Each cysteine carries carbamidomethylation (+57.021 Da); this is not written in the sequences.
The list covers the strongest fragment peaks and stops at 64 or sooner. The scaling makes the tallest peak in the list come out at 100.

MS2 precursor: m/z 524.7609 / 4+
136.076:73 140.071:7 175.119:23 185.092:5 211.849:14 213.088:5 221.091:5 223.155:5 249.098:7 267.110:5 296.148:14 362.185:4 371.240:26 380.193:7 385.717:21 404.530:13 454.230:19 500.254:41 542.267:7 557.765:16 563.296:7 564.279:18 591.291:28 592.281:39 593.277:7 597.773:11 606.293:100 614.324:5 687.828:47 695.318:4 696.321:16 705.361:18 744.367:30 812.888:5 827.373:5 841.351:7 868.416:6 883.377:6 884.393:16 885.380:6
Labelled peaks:
m/z 175.119: y1 +R
m/z 371.240: y3 +PV
m/z 614.324: y5 +NE
m/z 385.717: y6++ +R
m/z 500.254: y8++ +ND
m/z 557.765: y9++ +D
m/z 404.530: y10+++ +P
m/z 687.828: y11++ +Y
m/z 744.367: y12++ +I
m/z 812.888: y13++ +H
m/z 542.267: y13+++
m/z 606.293: b10++
m/z 213.088: b2-NH3
m/z 454.230: b4-H2O
m/z 591.291: b5-H2O
m/z 296.148: b5-H2O++
m/z 705.361: b6-NH3
m/z 868.416: b7-NH3
m/z 597.773: b10-NH3++
m/z 249.098: int(EH-H2O)
m/z 267.110: int(EH)
m/z 362.185: int(LEH-H2O)
m/z 380.193: int(LEH)
m/z 136.076: imm(Y)
Shortlist:
- QTLEHIYPDNDRNEPVR (very strong)
Chemical formula: C89H138N28O31
Theoretical neutral mass: 2095.0083 Da
Precursor mass error: +3.0 ppm
Bonds covered: 11 of 16
Measured neutral mass: 2095.014 Da

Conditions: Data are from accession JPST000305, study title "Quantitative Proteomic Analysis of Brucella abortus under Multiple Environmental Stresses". The sample was taken from Brucella abortus. The sample: strain: 104-M; material: cells. Protease for the digest: trypsin. The mass spectrometer was Q Exactive.